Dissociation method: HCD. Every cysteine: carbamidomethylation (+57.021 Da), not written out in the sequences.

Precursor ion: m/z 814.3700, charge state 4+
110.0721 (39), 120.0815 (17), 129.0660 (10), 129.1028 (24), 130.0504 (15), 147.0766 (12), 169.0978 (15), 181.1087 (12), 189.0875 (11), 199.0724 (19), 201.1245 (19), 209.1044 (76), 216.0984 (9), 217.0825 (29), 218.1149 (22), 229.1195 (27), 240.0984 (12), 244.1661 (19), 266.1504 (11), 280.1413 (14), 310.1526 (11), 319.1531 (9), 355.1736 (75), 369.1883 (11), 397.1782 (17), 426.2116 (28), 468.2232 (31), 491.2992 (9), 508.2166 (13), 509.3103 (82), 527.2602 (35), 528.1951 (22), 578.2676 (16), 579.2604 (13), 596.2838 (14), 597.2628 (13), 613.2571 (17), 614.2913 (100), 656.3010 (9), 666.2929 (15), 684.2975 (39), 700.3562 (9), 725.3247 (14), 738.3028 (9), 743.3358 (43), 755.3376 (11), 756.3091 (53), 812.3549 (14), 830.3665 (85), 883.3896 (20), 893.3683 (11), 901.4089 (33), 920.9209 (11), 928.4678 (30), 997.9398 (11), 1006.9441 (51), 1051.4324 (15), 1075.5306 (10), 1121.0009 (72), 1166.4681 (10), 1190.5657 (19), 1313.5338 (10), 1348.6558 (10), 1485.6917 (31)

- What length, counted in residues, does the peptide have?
  A total of 30 residues.

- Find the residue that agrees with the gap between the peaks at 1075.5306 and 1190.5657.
  With a residue mass of 115.0269, aspartate (D) matches the gap of 115.0351.

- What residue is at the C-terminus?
  Q (glutamine).

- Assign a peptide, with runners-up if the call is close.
  KLAEEEDLFDSAHPEEGDLDLASESTAHAQ, 0.99

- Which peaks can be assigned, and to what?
  110.07 imm(H), 120.08 imm(F), 129.07 y1-H2O+, 130.05 y1-NH3+, 147.08 y1+, 181.11 internal AH-CO, 189.09 internal ST, 199.07 internal SE-H2O, 201.12 internal DL-CO, 209.10 internal AH, 217.08 internal SE, 218.11 y2+, 229.12 internal DL, 280.14 internal AHA, 310.15 internal TAH, 355.17 y3+, 426.21 y4+, 527.26 y5+, 528.20 internal PEEGD, 596.28 y6-H2O+, 597.26 y6-NH3+, 614.29 y6+, 700.36 b6+, 725.32 y7-H2O+, 743.34 y7+, 812.35 y8-H2O+, 830.37 y8+, 883.39 y9-H2O+, 901.41 y9+, 920.92 b16++, 928.47 b8+, 997.94 b18-H2O++, 1006.94 b18++, 1075.53 b9+, 1121.00 b20++, 1190.57 b10+, 1485.69 b13+

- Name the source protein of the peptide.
  Scaffold attachment factor B1 (SAFB, Q15424), residues 253 to 282; it is shared, with other genes numbering 1.

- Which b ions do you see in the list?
  b6, b8, b9, b10, b13, b16, b18 and b20.

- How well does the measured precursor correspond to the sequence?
  The theoretical value, m/z 814.3706, yields a relative error of -0.8 ppm.